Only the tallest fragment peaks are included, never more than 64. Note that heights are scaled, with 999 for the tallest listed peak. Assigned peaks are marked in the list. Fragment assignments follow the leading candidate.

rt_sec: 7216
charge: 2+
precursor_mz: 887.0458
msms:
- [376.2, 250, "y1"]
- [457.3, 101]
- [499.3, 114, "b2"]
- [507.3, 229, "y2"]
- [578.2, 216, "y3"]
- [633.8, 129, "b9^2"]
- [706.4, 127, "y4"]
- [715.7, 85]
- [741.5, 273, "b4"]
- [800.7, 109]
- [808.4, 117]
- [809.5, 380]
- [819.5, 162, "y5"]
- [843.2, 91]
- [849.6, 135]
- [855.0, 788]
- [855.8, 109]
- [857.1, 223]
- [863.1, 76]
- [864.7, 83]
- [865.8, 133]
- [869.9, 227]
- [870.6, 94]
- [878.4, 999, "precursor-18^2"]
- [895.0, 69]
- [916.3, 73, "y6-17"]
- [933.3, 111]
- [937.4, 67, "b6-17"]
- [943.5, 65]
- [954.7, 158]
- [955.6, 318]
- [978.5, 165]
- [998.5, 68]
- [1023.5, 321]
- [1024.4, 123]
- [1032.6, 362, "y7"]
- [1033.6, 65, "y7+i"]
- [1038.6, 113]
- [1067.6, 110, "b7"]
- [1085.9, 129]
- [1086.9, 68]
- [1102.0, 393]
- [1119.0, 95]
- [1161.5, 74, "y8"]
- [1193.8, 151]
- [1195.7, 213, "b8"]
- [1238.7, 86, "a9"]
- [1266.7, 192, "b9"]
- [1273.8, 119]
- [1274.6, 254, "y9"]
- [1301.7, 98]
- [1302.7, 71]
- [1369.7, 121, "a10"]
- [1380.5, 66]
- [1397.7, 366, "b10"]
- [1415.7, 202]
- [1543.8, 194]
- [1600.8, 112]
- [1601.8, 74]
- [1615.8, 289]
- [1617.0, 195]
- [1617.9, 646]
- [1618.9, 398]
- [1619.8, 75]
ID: [+229.1629]-LRLEVNLQAMK[+229.1629]
Certainty: 99%
Chemical formula: C73[13C]8H143N19[15N]2O20S | Calculated monoisotopic mass: 1772.0748 Da | Matched intensity: 37% | Source protein: Myosin-9 (MYH9, P35579) | Location: 1556-1566 | Neutral mass: 1772.077 Da | Stretches of unproven order: L1-R2, V5-N6

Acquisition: The sample was taken from Homo sapiens. The peptides result from digestion with trypsin. MS2 spectra: CID, acquired on Orbitrap Fusion. Low-resolution MS/MS; allow 0.5 m/z on fragment masses.